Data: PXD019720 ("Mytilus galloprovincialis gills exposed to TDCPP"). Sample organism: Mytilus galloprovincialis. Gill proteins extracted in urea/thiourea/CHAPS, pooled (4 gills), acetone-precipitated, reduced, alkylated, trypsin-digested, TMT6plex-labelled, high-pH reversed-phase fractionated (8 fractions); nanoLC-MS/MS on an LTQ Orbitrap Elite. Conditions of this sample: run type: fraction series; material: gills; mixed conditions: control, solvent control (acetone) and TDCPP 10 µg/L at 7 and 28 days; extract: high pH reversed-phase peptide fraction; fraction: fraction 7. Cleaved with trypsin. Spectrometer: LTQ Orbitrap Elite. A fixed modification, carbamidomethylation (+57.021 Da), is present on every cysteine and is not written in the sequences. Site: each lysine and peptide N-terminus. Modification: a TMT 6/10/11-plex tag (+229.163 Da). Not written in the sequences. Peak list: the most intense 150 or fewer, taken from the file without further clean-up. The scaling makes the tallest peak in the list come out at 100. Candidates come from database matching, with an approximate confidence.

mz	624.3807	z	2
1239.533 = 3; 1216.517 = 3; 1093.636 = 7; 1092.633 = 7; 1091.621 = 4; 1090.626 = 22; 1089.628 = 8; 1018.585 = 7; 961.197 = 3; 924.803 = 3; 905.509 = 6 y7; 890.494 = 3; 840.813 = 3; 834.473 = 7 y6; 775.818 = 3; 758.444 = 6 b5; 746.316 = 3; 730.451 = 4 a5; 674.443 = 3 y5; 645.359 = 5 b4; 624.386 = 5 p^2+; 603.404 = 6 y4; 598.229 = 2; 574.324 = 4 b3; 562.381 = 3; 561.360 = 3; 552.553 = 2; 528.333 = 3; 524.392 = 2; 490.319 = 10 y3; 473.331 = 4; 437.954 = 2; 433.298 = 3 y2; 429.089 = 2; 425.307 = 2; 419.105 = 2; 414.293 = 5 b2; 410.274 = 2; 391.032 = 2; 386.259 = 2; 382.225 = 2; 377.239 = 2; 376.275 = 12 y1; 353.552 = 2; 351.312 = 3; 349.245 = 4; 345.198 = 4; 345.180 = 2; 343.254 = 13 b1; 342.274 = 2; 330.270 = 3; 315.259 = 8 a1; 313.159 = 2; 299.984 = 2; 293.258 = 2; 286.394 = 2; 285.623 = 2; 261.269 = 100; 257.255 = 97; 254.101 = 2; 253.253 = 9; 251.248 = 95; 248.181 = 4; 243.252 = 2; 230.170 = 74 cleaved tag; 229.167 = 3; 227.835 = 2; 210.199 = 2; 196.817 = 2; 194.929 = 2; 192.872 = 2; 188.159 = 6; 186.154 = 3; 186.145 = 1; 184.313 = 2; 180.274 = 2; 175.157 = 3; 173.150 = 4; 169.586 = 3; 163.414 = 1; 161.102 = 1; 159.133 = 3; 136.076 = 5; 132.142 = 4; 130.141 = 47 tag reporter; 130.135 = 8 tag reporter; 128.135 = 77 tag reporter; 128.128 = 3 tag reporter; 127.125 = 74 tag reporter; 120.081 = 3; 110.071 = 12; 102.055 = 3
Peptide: LACALGGK (strong, 90%)
Elemental formula: C49[13C]8H100N12[15N]2O14S; Theoretical neutral mass: 1246.7473 Da; Share of listed intensity explained: 42%; Bonds covered: 7 of 7; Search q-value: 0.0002; Organism: Mytilus galloprovincialis